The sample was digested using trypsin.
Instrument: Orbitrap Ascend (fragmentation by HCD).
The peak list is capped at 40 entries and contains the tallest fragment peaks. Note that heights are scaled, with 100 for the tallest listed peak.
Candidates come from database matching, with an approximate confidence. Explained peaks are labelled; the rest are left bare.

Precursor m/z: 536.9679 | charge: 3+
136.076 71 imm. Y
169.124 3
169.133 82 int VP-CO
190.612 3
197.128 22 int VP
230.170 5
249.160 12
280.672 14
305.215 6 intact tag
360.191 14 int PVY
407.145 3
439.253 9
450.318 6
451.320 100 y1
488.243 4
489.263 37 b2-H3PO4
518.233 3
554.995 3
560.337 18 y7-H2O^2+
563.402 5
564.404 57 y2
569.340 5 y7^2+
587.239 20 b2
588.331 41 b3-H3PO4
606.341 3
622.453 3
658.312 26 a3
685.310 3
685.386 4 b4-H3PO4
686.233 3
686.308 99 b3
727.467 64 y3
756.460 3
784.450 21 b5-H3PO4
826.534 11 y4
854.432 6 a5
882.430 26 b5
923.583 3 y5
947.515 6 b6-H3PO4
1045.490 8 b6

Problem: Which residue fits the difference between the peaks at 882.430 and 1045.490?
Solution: Gap of 163.060 observed, consistent with residue mass 163.063 for tyrosine (Y).

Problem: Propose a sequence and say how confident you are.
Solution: (tmtpro)-S(ph)DVPVYLK(tmtpro) (confidence 99%)